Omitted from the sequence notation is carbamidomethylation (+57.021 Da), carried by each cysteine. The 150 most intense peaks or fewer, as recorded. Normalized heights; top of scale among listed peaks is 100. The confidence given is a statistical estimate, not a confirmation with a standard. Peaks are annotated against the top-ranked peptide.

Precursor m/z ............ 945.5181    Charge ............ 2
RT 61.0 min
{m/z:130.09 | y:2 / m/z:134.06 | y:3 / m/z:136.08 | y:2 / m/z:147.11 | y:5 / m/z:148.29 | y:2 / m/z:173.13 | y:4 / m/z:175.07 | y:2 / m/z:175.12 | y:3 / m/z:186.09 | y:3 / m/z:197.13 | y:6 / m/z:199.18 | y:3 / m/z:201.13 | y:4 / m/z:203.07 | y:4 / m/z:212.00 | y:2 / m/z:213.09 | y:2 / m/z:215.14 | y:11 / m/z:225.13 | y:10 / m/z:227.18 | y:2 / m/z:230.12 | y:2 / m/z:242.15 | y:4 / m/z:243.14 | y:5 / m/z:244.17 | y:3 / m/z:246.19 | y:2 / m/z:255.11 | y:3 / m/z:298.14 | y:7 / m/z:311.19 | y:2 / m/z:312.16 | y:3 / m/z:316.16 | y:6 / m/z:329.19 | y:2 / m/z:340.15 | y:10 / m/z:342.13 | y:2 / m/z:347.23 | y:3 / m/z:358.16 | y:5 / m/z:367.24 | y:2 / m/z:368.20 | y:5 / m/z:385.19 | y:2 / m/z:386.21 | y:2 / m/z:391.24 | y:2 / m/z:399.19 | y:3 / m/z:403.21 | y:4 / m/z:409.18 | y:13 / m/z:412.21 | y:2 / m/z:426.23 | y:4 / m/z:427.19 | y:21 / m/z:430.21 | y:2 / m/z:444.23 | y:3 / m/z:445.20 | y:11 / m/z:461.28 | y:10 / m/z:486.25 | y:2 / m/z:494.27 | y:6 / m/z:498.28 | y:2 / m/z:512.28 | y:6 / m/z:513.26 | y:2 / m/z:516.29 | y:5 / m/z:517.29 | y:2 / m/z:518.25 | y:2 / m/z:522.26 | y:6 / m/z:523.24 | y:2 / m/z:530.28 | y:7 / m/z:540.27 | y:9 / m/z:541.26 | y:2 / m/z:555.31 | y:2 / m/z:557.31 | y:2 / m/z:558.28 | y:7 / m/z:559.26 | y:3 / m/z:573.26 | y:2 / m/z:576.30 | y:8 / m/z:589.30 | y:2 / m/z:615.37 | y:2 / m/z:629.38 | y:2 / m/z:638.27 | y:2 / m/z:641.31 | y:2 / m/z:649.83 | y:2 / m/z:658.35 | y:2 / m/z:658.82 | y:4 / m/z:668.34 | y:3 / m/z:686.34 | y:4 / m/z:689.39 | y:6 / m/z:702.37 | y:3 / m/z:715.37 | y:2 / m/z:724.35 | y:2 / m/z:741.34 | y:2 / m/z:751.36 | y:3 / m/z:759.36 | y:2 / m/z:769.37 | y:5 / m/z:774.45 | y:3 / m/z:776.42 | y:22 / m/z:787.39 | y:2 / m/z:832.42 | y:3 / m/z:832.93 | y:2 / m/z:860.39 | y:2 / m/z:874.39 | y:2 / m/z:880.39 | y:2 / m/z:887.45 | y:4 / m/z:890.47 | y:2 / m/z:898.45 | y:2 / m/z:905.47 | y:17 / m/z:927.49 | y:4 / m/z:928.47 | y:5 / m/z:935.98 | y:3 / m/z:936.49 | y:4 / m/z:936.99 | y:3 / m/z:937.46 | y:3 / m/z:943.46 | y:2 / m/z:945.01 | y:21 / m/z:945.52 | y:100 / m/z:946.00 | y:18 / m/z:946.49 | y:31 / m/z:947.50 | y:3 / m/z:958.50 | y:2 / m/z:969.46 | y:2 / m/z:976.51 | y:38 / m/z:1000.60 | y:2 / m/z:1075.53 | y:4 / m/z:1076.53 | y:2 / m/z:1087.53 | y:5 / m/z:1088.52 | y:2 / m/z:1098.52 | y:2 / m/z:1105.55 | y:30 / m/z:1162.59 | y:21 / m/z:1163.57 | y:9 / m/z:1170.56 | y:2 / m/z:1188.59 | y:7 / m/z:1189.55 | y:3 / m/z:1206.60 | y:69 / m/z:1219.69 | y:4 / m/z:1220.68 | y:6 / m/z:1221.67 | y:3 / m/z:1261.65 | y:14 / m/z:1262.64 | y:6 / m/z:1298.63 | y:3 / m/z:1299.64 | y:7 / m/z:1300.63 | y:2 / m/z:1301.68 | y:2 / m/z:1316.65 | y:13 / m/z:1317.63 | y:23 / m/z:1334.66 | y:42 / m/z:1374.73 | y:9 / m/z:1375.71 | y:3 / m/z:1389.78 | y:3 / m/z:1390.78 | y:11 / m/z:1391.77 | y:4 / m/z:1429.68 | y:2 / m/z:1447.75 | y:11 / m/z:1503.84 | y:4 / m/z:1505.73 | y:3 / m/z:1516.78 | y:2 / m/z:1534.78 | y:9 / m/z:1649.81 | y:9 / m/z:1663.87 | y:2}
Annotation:
945.52,precursor 2+
1162.59,y10
1261.65,y11
1374.73,y12
928.47,y8-H2O
516.29,b5
936.49,precursor-H2O 2+
1075.53,y9
936.99,precursor-H2O 2+ isotope
832.42,y15 2+
774.45,y6
175.12,y1
199.18,a2
367.24,b4-H2O
227.18,b2
1663.87,y15
629.38,b6
517.29,b5 isotope
498.28,b5-H2O
1076.53,y9 isotope
Candidate: LLSAMLVSEGDLTEQKR
Confidence in the match: probable, 90%
Mods: none
Precursor error: +15.2 ppm
Intensity explained: 19%
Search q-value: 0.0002
Protein's organism: Homo sapiens
Observed mass: 1889.022 Da
Likely co-fragmented peptide: ELDSLQTEAESLDNTVK/2 at m/z 946.47, with y1 147.11, b2 243.14, y3 347.23, b4 445.20, b5 558.28, y5 576.30, b6 686.34, y6 689.39, y7 776.42, b7 787.39, y8 905.47, y9 976.51, y10 1105.55, y11 1206.60, y12 1334.66, y13 1447.75, y14 1534.78, y15 1649.81

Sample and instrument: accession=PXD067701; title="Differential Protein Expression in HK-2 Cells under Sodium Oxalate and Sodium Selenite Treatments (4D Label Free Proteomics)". The specimen is from Homo sapiens. Conditions of this sample: strain: HK-2; material: cells. The enzyme used for digestion was trypsin. Run on Q Exactive, fragmented with HCD.